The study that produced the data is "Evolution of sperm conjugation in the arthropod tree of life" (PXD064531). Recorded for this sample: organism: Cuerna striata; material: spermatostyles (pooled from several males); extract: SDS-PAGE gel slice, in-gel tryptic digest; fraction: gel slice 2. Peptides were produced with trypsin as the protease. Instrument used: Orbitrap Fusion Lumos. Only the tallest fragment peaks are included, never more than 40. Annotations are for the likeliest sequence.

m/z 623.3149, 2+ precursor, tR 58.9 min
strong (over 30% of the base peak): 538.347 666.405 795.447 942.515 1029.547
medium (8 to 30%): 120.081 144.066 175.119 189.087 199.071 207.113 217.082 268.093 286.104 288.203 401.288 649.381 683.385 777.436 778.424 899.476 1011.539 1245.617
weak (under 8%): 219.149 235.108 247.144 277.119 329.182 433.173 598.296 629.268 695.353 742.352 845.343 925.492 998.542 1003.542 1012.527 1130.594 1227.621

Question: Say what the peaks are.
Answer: 175.12 -> y1; 288.20 -> y2; 401.29 -> y3; 538.35 -> y4; 666.41 -> y5; 795.45 -> y6; 942.52 -> y7; 1029.55 -> y8; 1130.59 -> y9; 217.08 -> b2; 845.34 -> b7; 649.38 -> y5-NH3; 777.44 -> y6-H2O; 778.42 -> y6-NH3; 925.49 -> y7-NH3; 1011.54 -> y8-H2O; 1012.53 -> y8-NH3; 199.07 -> b2-H2O; 286.10 -> b3-H2O; 433.17 -> b4-H2O; 189.09 -> a2; 1245.62 -> prec; 207.11 -> int(SF-CO); 235.11 -> int(SF); 277.12 -> int(FE); 120.08 -> F immonium

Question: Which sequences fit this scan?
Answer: DTSFEQHILR
Assignment confidence: very strong, 99%

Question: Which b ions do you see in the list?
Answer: b2 and b7.